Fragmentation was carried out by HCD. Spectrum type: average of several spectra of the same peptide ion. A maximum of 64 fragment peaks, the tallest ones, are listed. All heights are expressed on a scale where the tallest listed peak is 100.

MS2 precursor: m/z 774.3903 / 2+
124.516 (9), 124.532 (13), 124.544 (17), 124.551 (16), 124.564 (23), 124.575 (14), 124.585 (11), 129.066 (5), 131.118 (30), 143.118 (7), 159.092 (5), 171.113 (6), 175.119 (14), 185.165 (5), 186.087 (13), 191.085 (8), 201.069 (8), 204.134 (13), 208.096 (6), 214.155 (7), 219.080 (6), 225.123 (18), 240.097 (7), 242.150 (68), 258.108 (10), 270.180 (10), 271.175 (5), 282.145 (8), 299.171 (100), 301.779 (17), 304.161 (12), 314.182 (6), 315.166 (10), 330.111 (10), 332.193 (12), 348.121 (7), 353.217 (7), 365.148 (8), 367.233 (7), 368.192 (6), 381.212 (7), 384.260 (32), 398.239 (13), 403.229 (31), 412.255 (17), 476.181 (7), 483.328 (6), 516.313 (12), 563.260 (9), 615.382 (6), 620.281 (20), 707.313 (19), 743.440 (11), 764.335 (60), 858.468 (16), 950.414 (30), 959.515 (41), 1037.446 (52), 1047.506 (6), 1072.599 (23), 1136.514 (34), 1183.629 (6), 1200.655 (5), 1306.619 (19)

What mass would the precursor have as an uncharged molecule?
1546.766 Da, where the mass equals 2 times (m/z − 1.00728).

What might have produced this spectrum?
MSEQLTDQVLVER - 99%

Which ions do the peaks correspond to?
y1 = 175.119, a2 = 191.085, b2-H2O = 201.069, b2 = 219.080, y2 = 304.161, b3-H2O = 330.111, b3 = 348.121, y3 = 403.229, b4 = 476.181, y4 = 516.313, y5 = 615.382, y6 = 743.440, y7 = 858.468, y8 = 959.515, y9 = 1072.599, y10-NH3 = 1183.629, y10 = 1200.655

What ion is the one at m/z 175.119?
m/z 175.119 is y1: the last residue (R), charge 1+.

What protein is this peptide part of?
ECF RNA polymerase sigma-E factor (rpoE, P0AGB6), residues 1 to 13.

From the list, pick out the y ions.
y1, y2, y3, y4, y5, y6, y7, y8, y9 and y10.

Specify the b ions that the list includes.
b2, b3 and b4.